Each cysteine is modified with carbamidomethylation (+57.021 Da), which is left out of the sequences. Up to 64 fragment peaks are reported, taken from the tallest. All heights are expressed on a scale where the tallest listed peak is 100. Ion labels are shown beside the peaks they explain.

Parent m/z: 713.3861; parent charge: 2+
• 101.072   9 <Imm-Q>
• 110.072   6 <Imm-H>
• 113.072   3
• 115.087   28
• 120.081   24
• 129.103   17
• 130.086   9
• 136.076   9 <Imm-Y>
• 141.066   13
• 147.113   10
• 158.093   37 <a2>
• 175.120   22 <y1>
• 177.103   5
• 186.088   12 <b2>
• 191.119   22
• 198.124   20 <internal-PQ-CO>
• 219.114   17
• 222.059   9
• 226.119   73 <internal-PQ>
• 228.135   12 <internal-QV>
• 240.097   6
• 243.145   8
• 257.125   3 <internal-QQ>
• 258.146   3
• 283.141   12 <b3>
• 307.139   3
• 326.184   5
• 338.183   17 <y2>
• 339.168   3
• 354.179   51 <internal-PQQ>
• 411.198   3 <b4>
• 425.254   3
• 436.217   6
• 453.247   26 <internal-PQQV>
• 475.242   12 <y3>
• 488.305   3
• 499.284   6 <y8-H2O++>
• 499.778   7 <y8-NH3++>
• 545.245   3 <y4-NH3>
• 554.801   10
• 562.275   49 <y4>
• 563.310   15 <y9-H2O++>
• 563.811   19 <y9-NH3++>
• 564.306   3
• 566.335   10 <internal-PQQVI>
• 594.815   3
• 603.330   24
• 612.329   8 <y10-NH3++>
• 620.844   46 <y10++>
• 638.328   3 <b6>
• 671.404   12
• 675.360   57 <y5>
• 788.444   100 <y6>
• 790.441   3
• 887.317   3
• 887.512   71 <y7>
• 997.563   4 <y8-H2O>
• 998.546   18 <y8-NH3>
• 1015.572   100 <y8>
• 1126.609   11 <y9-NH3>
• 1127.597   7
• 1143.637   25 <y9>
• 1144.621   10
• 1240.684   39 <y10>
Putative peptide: NAPQQVIISHYR
Reliability: secure, 99%
Modifications: none | Chemical formula: C63H100N20O18 | Calculated mass: 1424.7524 Da | Error: +3.6 ppm | Source protein: Solute carrier family 2, facilitated glucose transporter member 2 (SLC2A2, P11168) | Organism: Homo sapiens | Residues the ladder does not order: N1-A2

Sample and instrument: The sample originates from Homo sapiens. Conditions of this sample: material: liver tissue; method: LC-MS/MS, Q Exactive HF. The fragmentation method was HCD.